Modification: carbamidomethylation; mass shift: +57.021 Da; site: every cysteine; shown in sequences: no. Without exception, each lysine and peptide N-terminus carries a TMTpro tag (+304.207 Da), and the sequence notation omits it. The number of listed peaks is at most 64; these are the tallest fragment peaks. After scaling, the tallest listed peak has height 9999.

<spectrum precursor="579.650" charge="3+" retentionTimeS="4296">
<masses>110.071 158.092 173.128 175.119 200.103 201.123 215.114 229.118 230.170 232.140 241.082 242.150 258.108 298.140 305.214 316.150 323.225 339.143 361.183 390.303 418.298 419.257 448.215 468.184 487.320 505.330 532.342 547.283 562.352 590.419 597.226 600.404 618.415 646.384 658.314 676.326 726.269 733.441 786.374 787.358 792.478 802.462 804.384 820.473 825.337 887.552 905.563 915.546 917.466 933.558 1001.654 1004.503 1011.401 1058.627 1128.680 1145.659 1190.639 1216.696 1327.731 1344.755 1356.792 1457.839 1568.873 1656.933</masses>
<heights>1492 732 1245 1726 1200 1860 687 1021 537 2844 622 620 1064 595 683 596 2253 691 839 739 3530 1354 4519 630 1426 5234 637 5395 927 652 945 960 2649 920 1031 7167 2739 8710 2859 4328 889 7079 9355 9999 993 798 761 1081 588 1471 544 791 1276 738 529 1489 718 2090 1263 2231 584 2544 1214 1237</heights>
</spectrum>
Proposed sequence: ISIDSIQEVSEGR
Confidence: very high
Other contenders: n/a
Chemical formula: C67[13C]7H126N18[15N]2O27 | Theoretical neutral mass: 1735.9277 Da | Backbone bonds with an ion: 12 of 12 | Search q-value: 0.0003 | Observed mass: 1735.928 Da | Residues the ladder does not order: none
Marked peaks: y1 (175.12); y2 (232.14); y3 (361.18); y4 (448.22); y5 (547.28); y6 (676.33); y7 (804.38); y8 (917.47); y9 (1004.50); b1 (418.30); b2 (505.33); b3 (618.42); b4 (733.44); b5 (820.47); b6 (933.56); y1-NH3 (158.09); y2-NH3 (215.11); y6-H2O (658.31); y7-H2O (786.37); y7-NH3 (787.36); b2-H2O (487.32); b3-H2O (600.40); b5-H2O (802.46); b6-H2O (915.55); a1 (390.30); a3 (590.42); a5 (792.48); a6 (905.56); internal-SI-CO (173.13); internal-SI (201.12); internal-ID (229.12); internal-IQ (242.15); internal-QE (258.11); internal-SID-H2O (298.14); internal-SID (316.15); tag ion (305.21)

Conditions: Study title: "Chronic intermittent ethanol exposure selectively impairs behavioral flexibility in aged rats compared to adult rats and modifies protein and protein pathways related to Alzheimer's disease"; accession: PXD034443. This one is from Rattus norvegicus. Recorded for this sample: material: hippocampus; time: young adult (8 weeks old at start); tmt mix: ethanol gavage and water gavage rats; fraction: 20. Digest: trypsin. Data acquired on Q Exactive HF.